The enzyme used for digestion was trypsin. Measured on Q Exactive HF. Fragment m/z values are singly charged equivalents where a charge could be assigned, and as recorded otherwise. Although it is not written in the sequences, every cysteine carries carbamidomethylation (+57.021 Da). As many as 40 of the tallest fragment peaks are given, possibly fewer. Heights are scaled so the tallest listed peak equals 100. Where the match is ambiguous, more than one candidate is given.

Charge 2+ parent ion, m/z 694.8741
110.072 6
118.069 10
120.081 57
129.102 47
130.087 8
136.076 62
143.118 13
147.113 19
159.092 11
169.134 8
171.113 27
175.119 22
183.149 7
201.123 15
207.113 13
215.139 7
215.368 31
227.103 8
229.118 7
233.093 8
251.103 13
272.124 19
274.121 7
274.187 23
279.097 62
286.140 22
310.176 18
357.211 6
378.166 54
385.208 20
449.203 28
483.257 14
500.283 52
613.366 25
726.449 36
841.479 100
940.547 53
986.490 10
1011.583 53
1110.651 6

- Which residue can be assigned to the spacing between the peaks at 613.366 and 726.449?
  Between the peaks lies a gap of 113.083, matching leucine or isoleucine (L/I), for which the residue mass is 113.084.

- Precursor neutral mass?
  Neutral mass = 2 × (m/z − 1.00728) = 1387.734 Da.

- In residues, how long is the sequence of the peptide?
  It has 12 residues.

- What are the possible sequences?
  - YDVAVDIIPEVR (99%)

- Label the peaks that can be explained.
  136.076	imm. Y
143.118	int VA-CO
171.113	int VA
175.119	y1
201.123	int DI-CO
227.103	int PE
229.118	int DI
251.103	a2
274.187	y2
279.097	b2
286.140	int DVA
378.166	b3
385.208	int DVAV
449.203	b4
483.257	y4-NH3
500.283	y4
613.366	y5
726.449	y6
841.479	y7
940.547	y8
1011.583	y9
1110.651	y10

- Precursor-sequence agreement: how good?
  Since the calculated m/z is 694.8746, the error works out to -0.8 ppm.